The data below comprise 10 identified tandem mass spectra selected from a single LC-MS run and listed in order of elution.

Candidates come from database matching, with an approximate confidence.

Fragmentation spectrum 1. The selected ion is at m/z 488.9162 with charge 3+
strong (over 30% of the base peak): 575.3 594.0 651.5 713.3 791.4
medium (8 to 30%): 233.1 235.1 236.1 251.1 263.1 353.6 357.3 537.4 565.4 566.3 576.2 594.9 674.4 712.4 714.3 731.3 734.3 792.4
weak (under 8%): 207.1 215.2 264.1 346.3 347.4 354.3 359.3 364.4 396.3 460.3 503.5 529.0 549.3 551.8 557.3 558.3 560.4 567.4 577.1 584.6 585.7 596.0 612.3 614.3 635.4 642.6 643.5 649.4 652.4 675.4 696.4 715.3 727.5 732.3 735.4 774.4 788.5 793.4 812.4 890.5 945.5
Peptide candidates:
1. YDIKDVGVDNAGAK: 98%
Modified residues: none
Calculated mass: 1463.7256 Da
Share of listed intensity explained: 63%
Order not fixed by the main ion series: A11-K14
Annotated peaks: y6 (575.3), y12²⁺ (594.0), y13²⁺ (651.5), b7 (791.4), y6 13C (576.2), y11²⁺ (537.4), y8 (731.3), b7 13C (792.4), a2 (251.1), y7 (674.4), b6 (734.3), y8-H2O²⁺ (357.3), y4 (346.3), b5 (635.4), y7 13C (675.4), b8 (890.5), y8 13C (732.3), b6 13C (735.4), y10 (945.5), b10²⁺ (560.4), y5 (460.3), y6-NH3 (558.3), y6-H2O (557.3), y9-H2O (812.4)

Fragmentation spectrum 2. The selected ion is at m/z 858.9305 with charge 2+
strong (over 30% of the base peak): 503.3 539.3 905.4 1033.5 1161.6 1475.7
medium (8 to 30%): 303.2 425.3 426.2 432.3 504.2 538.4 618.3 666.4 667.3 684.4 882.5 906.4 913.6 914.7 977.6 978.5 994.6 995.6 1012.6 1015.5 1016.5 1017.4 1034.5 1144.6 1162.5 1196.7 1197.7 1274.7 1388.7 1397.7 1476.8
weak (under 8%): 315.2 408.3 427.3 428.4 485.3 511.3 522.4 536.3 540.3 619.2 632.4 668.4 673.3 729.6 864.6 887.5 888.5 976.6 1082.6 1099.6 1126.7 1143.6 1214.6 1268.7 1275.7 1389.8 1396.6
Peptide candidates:
1. QISNLQQSISDAEQR: 99%
Modified residues: none
Calculated mass: 1715.8438 Da
Share of listed intensity explained: 86%
Order not fixed by the main ion series: Q1-I2, S8-I9, Q14-R15
Annotated peaks: y8 (905.4), y4 (503.3), b5-NH3 (539.3), y10 (1161.6), y9 (1033.5), y13 (1475.7), y5 (618.3), y8 13C (906.4), y9-NH3 (1016.5), y10 13C (1162.5), y2 (303.2), b6-NH3 (667.3), b4-NH3 (426.2), b11-H2O (1196.7), y9 13C (1034.5), y13 13C (1476.8), y4 13C (504.2), b8-NH3 (882.5), b9-H2O (994.6), b5-H2O (538.4), b6-H2O (666.4), b11-H2O 13C (1197.7), b13-NH3 (1397.7), y3 (432.3), y9-H2O (1015.5), y9-NH3 13C (1017.4), b9 (1012.6), y11 (1274.7), b9-H2O 13C (995.6), y12 (1388.7), b6 (684.4), b4-H2O (425.3), b10-NH3 (1082.6), b6-NH3 13C (668.4), b13-H2O (1396.6), b4-NH3 13C (427.3), b5-NH3 13C (540.3), y8-NH3 (888.5), y12 13C (1389.8), y10-H2O (1143.6), b11 (1214.6), y8-H2O (887.5), y11 13C (1275.7), y4-H2O (485.3), b10 (1099.6), y5 13C (619.2), b12-NH3 (1268.7)

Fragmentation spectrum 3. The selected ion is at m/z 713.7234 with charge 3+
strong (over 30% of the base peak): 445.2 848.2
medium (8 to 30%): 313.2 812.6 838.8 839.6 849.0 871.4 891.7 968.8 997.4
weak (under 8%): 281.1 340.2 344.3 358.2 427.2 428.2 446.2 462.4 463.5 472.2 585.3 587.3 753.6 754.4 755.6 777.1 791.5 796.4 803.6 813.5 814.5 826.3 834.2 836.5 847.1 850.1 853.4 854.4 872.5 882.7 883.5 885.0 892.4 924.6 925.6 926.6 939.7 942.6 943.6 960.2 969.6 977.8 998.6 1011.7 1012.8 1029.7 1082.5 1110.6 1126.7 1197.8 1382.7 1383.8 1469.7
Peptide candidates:
1. GQPSKPFVGVLSAGINAASPNK: 98%
Modified residues: none
Calculated mass: 2138.1484 Da
Share of listed intensity explained: 66%
Order not fixed by the main ion series: G1-Q2, P3-L11, I15-N16, P20-K22
Annotated peaks: b18²⁺ (848.2), y4 (445.2), b19²⁺ (891.7), b17²⁺ or y17-H2O²⁺ (812.6), y9 (871.4), b18-H2O²⁺ (838.8), b10 or b21²⁺ (997.4), y20-H2O²⁺ (968.8), y3 (358.2), y4-H2O (427.2), y4 13C (446.2), y9-H2O (853.4), y8 (814.5), y20²⁺ (977.8), b16²⁺ (777.1), y9 13C (872.5), y11 (1029.7), b12 (1197.8), b17-H2O²⁺ (803.6), y4-H2O 13C (428.2), y6 (587.3), b11 (1110.6)

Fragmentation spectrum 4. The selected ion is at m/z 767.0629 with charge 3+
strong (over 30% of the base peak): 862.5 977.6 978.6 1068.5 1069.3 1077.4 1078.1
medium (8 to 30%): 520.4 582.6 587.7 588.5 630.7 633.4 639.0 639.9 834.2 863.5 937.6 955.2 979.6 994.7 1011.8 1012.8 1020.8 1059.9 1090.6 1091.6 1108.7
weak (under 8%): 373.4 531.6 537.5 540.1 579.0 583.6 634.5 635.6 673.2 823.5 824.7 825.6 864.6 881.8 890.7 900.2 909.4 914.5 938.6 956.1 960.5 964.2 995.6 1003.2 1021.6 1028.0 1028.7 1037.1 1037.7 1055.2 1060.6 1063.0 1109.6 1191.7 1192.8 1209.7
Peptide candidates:
1. IITHPNFNGNTLDNDIM[+15.9949]LIK: 99%
Modified residues: oxidation on M17
Calculated mass: 2298.1678 Da
Share of listed intensity explained: 55%
Order not fixed by the main ion series: T3-F7, N14-D15
Annotated peaks: b19²⁺ (1077.4), y8 (977.6), y8 13C (978.6), y7 (862.5), y9 (1090.6), b18²⁺ (1020.8), b18-H2O²⁺ (1011.8), y7 13C (863.5), b10 (1108.7), b8 (937.6), b17-H2O²⁺ (955.2), b15²⁺ (834.2), y5 (633.4), y4 (520.4), b9 (994.7), y9 13C (1091.6), b10 13C (1109.6), b11 (1209.7), b16²⁺ (890.7), b17²⁺ (964.2), y8-NH3 (960.5), b7 (823.5), b8 13C (938.6), y3 (373.4), b9 13C (995.6), y18²⁺ (1037.1)

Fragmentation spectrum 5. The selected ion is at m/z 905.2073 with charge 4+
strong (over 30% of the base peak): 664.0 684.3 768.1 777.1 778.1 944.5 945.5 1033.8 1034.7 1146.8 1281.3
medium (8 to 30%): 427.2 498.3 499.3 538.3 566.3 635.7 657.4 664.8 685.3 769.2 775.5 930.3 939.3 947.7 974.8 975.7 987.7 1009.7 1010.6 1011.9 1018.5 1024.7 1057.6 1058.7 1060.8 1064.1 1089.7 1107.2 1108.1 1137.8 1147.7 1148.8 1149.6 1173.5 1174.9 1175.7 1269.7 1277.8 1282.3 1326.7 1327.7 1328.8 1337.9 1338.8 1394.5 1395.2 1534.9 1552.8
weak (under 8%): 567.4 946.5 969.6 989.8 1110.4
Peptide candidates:
1. VTVEHPDKLEEKFPQVAATGDGPDIIFWAHDR: 99%
Modified residues: none
Calculated mass: 3616.7950 Da
Share of listed intensity explained: 64%
Order not fixed by the main ion series: V1-E4, P6-D7, K8-E11, P14-V16, A18-T19, G20-D21, P23-D24, D31-R32
Annotated peaks: y19²⁺ (1033.8), b13²⁺ (777.1), y7 (944.5), y5 (684.3), y11²⁺ (664.0), b21²⁺ (1146.8), b24²⁺ (1281.3), y7 13C (945.5), y27³⁺ (1018.5), y4 (498.3), y20²⁺ (1107.2), y5 13C (685.3), b25²⁺ (1337.9), b5 (566.3), b17²⁺ (974.8), b16²⁺ (939.3), y8 (1057.6), y11 (1326.7), b19²⁺ (1060.8), y8 13C (1058.7), y28³⁺ (1064.1), b26²⁺ (1394.5), y3 (427.2), b21-H2O²⁺ (1137.8), y4 13C (499.3), b13 (1552.8), y25³⁺ (947.7), b25-H2O²⁺ (1328.8), b11 (1277.8), y11 13C (1327.7), b13-H2O (1534.9), y10 (1269.7), a5 (538.3), b30³⁺ (1110.4), b5 13C (567.4)

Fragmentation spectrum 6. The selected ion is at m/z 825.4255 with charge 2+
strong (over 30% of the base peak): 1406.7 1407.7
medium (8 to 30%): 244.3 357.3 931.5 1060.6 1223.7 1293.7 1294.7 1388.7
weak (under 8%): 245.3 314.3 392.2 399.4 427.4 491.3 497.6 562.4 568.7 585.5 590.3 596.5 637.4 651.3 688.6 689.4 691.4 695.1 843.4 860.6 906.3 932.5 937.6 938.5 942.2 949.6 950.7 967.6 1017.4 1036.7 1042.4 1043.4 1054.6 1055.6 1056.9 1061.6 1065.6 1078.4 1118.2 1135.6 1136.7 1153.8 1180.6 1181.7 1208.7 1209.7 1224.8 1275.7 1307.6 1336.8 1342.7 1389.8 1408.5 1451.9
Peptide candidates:
1. VVDLYEAM[+15.9949]QDLIPK: 99%
Modified residues: oxidation on M8
Calculated mass: 1648.8382 Da
Share of listed intensity explained: 79%
Order not fixed by the main ion series: V1-D3, P13-K14
Annotated peaks: b12 (1406.7), b12 13C (1407.7), y9 (1060.6), y2 (244.3), b11 (1293.7), y8 (931.5), y10 (1223.7), b11 13C (1294.7), y3 (357.3), b12-H2O (1388.7), y7 (860.6), y9 13C (1061.6), y8 13C (932.5), b5 (590.3), b9 (1065.6), b8 (937.6), a5 (562.4), b10 (1180.6), y5 (585.5), a6 (691.4), a4 (399.4), y11 (1336.8), b4 (427.4), b10 13C (1181.7), b8 13C (938.5), y10 13C (1224.8)

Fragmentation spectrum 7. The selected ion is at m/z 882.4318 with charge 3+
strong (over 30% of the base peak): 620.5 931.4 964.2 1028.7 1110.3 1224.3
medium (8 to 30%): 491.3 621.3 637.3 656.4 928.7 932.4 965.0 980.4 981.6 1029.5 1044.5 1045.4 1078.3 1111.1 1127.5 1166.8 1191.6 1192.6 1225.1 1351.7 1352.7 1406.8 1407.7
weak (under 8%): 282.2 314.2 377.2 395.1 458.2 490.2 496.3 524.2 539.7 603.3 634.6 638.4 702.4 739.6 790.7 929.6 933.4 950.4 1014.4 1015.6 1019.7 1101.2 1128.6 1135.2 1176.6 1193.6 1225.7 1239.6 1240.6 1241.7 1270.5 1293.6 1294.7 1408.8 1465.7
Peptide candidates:
1. VVDLYEAM[+15.9949]QDLIPKM[+15.9949]ETLFSDR: 99%
Modified residues: oxidation on M8 and oxidation on M15
Calculated mass: 2644.2764 Da
Share of listed intensity explained: 52%
Order not fixed by the main ion series: M8-D10, P13-K14, M15-T17, S20-R22
Annotated peaks: y10²⁺ (620.5), y17²⁺ (1028.7), y18²⁺ (1110.3), y20²⁺ (1224.3), y16²⁺ (964.2), b12 (1406.8), y15²⁺ (928.7), y19²⁺ (1166.8), b12 13C (1407.7), y5 (637.3), y17-H2O²⁺ (1019.7), b11 (1293.6), y8 (1014.4), b11 13C (1294.7), y10 (1239.6), y3 (377.2), b3 (314.2), b19²⁺ (1135.2), y12 (1465.7), y4 (524.2)

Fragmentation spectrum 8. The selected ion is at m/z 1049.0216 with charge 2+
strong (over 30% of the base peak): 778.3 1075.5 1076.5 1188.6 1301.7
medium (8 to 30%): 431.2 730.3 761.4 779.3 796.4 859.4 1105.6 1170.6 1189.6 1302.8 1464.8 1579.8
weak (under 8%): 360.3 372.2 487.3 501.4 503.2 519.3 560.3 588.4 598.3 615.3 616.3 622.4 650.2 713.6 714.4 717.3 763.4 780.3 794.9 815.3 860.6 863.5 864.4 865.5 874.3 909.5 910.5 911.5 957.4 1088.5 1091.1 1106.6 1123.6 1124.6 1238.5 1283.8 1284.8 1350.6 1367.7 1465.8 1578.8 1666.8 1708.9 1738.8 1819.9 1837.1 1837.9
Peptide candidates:
1. EFLENYLLTDEGLEAVNK: 99%
Modified residues: none
Calculated mass: 2096.0314 Da
Share of listed intensity explained: 74%
Order not fixed by the main ion series: E1-E4, G12-L13, V16-K18
Annotated peaks: y10 (1075.5), y11 (1188.6), y12 (1301.7), b6-H2O (778.3), y10 13C (1076.5), y8 (859.4), y7 (730.3), y11 13C (1189.6), y12 13C (1302.8), b6 (796.4), y11-H2O (1170.6), y13 (1464.8), y4 (431.2), b9-H2O (1105.6), b9 (1123.6), b5-NH3 (616.3), y9-NH3 (957.4), b5-H2O (615.3), b7 (909.5), y8 13C (860.6), y12-H2O (1283.8), b11 (1367.7), y5 (560.3), y14 (1578.8), b10 (1238.5), b14 (1666.8), b3-H2O (372.2), y13 13C (1465.8), b4 (519.3), b11-NH3 (1350.6), b16-NH3 (1819.9), y12-H2O 13C (1284.8), y3 (360.3), b9 13C (1124.6)

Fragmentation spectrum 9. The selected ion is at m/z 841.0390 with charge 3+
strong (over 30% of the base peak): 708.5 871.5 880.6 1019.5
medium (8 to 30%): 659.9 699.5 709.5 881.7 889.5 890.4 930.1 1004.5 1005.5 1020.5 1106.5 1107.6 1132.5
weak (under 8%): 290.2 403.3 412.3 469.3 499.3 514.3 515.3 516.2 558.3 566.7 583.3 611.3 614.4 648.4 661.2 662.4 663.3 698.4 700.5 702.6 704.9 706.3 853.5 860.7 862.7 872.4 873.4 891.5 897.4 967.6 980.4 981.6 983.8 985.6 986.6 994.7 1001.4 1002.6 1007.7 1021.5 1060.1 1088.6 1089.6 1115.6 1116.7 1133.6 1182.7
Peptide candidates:
1. GLSM[+15.9949]EEVQESPWQDLEDEIDR: 99%
Modified residues: oxidation on M4
Calculated mass: 2520.0962 Da
Share of listed intensity explained: 68%
Order not fixed by the main ion series: G1-E6, L15-E18, D20-R21
Annotated peaks: y11²⁺ (708.5), y14²⁺ (880.6), b9 (1019.5), y14-H2O²⁺ or y7-H2O (871.5), y8 (1004.5), y15²⁺ (930.1), b8 (890.4), b10 (1106.5), b9 13C (1020.5), y11-H2O²⁺ (699.5), y10²⁺ (659.9), y7 (889.5), y9 (1132.5), y8 13C (1005.5), b10 13C (1107.6), y3 (403.3), b6 (663.3), y4-H2O (514.3), y9 13C (1133.6), b9-H2O (1001.4), b18²⁺ (1060.1), y2 (290.2), b8 13C (891.5)

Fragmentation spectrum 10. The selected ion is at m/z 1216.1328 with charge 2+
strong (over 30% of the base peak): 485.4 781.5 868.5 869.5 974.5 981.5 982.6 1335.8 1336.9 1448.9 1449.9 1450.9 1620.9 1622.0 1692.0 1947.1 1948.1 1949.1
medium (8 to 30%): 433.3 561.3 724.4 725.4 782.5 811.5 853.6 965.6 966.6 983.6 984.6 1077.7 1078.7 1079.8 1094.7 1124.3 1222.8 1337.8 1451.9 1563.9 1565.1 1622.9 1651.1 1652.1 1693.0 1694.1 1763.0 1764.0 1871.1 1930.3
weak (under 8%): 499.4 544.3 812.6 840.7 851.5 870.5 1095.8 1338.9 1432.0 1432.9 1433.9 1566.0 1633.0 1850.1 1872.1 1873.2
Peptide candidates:
1. ALGKDPSAAGDILQILSGYGASGNR: 99%
Modified residues: none
Calculated mass: 2430.2503 Da
Share of listed intensity explained: 81%
Order not fixed by the main ion series: A1-L2, G3-D5, G20-A21, S22-R25
Annotated peaks: y20 13C (1948.1), y10 (981.5), y20 (1947.1), y9 (868.5), y14 (1448.9), y16 (1620.9), y14 13C (1449.9), y8 (781.5), y16 13C (1622.0), y20²⁺ (974.5), y13 (1335.8), y10 13C (982.6), y9 13C (869.5), y17 (1692.0), y13 13C (1336.9), b5 (485.4), y15 (1563.9), y15 13C (1565.1), b11 (983.6), y17 13C (1693.0), y11 (1094.7), y23²⁺ (1124.3), b11 13C (984.6), y6 (561.3), y8 13C (782.5), b19 (1871.1), y12 (1222.8), b11-H2O (965.6), b17 (1651.1), y18 (1763.0), y4 (433.3), b9 (811.5), y7 (724.4), b17 13C (1652.1), b12-H2O (1078.7), b15-NH3 (1433.9), y6-NH3 (544.3), b19 13C (1872.1), y19 (1850.1), b9 13C (812.6), b17-H2O (1633.0), a10 (840.7)

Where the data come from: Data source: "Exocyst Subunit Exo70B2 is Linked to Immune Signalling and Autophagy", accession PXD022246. Origin (species): Arabidopsis thaliana. Proteins were subjected to digestion with trypsin. Which instrument and fragmentation? Q Exactive Plus and CID. Expect fragment mass errors of up to 0.5 m/z.